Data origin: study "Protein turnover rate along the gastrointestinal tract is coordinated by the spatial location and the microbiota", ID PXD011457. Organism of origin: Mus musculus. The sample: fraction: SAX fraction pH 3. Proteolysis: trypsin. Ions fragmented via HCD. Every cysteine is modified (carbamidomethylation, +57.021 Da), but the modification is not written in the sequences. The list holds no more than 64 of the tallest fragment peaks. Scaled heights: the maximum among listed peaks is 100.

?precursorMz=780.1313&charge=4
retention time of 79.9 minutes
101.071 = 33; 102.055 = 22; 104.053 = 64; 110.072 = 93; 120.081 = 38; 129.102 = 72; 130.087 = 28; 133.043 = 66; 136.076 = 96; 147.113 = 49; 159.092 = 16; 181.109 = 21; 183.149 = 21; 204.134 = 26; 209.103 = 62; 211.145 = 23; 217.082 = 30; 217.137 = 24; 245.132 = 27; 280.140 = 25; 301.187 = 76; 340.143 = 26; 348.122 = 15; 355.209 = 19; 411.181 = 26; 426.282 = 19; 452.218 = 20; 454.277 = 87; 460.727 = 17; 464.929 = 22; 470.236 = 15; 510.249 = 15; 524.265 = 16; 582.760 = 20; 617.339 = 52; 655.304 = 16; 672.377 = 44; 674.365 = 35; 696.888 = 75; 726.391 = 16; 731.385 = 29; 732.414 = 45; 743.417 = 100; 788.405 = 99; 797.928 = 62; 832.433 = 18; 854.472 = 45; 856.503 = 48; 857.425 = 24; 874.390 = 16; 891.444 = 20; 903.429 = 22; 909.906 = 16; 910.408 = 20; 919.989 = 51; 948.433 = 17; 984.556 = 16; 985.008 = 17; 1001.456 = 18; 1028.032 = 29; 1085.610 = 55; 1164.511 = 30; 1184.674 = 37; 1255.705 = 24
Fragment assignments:
147.113 y1 +K
204.134 y2 +G
301.187 y3 +P
672.377 y6 +NRT
743.417 y7 +A
856.503 y8 +L
984.556 y9 +Q
1085.610 y10 +T
1184.674 y11 +V
1255.705 y12 +A
696.888 y13(2+) +H
464.929 y13(3+)
732.414 y14(2+) +A
797.928 y15(2+) +M
854.472 y16(2+) +L
919.989 y17(2+) +M
1028.032 y19(2+) +SE
470.236 b4
903.429 b9
452.218 b9(2+)
129.102 y1-H2O
130.087 y1-NH3
726.391 y7-NH3
181.109 int(AH-CO)
209.103 int(AH)
217.082 int(SE)
217.137 int(ML-CO)
245.132 int(ML)
280.140 int(AHA)
340.143 int(MAH)
348.122 int(SEM)
355.209 int(PRT)
411.181 int(MAHA)
454.277 int(PRTV)
617.339 int(PRTVY)
674.365 int(PRTVYG)
101.071 Imm-Q
102.055 Imm-E
104.053 Imm-M
110.072 Imm-H
133.043 Imm-C(cam)
136.076 Imm-Y
Call: DPRTVYGGGCSEMLMAHAVTQLANRTPGK - 99%
PTMs: only the fixed ones | Mass error: +0.2 ppm | Share of listed intensity explained: 77% | Bond coverage: 18 of 28 | Protein's organism: Mus musculus | Residues the ladder does not order: D1-T4, V5-G9, S11-E12, N24-T26